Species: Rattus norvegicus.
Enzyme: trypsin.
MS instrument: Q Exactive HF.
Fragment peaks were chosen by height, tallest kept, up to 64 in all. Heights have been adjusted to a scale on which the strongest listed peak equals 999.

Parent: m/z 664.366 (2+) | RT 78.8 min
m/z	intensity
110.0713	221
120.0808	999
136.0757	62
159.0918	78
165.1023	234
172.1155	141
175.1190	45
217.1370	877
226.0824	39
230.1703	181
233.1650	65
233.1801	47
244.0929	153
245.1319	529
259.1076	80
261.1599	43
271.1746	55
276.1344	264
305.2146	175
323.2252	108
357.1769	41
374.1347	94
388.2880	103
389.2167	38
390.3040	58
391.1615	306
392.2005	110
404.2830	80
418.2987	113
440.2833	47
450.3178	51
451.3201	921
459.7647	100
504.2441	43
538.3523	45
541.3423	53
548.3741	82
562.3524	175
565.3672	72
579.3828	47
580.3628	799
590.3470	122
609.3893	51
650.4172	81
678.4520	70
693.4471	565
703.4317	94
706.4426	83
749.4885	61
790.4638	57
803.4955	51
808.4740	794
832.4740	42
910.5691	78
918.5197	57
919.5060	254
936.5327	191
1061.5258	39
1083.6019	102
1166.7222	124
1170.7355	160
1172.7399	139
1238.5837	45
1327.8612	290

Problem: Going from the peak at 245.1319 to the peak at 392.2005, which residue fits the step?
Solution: The observed gap, 147.0686, agrees with the residue mass of phenylalanine (F), 147.0684.

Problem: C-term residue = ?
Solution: Lysine (K)

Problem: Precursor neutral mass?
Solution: That works out to 1326.717 Da: (m/z − 1.00728) × 2.

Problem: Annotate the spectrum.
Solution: 451.3201 is y1, 580.3628 is y2, 693.4471 is y3, 808.4740 is y4, 936.5327 is y5, 1083.6019 is y6, 245.1319 is b2, 392.2005 is b3, 562.3524 is y2-H2O, 790.4638 is y4-H2O, 918.5197 is y5-H2O, 919.5060 is y5-NH3, 459.7647 is y5-H2O++, 217.1370 is a2, 233.1650 is int LF-CO, 244.0929 is int QD, 261.1599 is int LF, 276.1344 is int FQ, 357.1769 is int QDL, 389.2167 is int LFQ, 391.1615 is int FQD, 504.2441 is int LFQD, 120.0808 is imm(F), 305.2146 is intact tag

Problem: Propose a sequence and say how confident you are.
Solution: MLFQDLEK[TMTpro], 0.99

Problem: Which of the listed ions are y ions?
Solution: y1, y2, y3, y4, y5 and y6.

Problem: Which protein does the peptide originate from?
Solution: Glutamate receptor 1 (Gria1, P19490), residues 187 to 194.

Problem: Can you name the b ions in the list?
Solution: b2 and b3.

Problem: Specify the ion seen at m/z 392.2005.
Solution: At m/z 392.2005: b3, corresponding to the first 3 residues (MLF), charge 1+.